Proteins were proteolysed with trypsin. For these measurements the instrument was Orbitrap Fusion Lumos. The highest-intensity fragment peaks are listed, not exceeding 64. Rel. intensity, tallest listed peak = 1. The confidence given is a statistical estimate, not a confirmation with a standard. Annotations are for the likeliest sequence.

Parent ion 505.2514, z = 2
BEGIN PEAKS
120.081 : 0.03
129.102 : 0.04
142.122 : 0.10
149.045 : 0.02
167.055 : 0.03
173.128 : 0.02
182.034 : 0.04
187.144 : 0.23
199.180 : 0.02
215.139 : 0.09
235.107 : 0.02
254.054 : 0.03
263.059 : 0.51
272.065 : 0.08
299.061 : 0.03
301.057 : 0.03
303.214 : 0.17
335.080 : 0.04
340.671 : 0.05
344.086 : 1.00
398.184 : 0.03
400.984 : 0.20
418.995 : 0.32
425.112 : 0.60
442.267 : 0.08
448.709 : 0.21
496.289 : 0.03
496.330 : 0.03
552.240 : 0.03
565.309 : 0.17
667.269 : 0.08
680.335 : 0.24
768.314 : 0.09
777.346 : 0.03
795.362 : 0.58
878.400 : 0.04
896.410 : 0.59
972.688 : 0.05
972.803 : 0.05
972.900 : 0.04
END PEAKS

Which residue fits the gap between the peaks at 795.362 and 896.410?
A gap of 101.048 fits threonine (T), residue mass 101.048.

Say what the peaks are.
303.214 -> y2+, 565.309 -> y4+, 680.335 -> y5+, 340.671 -> y5++, 795.362 -> y6+, 398.184 -> y6++, 896.410 -> y7+, 448.709 -> y7++, 215.139 -> b2+, 129.102 -> y1-H2O+, 777.346 -> y6-H2O+, 878.400 -> y7-H2O+, 187.144 -> a2+, 120.081 -> immonium F

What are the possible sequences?
#1 ITDDFDRK - 99%

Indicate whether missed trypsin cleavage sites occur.
n = 1; after R7.